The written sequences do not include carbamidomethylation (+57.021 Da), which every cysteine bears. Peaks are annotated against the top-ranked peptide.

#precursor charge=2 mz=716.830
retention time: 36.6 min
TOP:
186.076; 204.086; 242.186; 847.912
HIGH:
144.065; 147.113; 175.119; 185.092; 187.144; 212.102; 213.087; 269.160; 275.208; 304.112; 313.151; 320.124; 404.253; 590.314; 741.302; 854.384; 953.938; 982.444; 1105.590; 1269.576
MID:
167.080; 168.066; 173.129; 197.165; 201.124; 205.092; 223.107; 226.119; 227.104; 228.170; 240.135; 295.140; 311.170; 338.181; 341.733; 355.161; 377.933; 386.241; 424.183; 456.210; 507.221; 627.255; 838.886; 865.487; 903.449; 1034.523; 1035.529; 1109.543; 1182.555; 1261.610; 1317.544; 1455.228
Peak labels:
854.384 y6
320.124 b3-H2O
982.444 y7
1269.576 y10
741.302 y5
175.119 y1
223.107 a2
627.255 y4
1182.555 y9
338.181 y2
Best hit: YSSLQLNCEYR (prob. 99%)
Molecular formula: C61H93N17O21S | Intensity explained: 21% | Species: Bos taurus | Order not shown by the fragments: S3-L4, C8-E9

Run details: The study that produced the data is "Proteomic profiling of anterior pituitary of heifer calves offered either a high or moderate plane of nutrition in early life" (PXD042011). The sample is from Bos taurus. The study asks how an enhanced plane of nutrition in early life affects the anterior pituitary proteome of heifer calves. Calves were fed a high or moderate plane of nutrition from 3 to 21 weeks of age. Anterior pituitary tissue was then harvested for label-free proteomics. Frozen pituitary tissue was bead-homogenised and the protein extracted, then digested with the PreOmics iST kit. Label-free LC-MS/MS used an M-Class UPLC coupled to a Q Exactive HF-X in random order. Proteins were quantified with MaxQuant. Conditions of this sample: material: anterior pituitary; time: 21 weeks of age. Protein digestion was performed with trypsin. The technique used to fragment the peptides was HCD.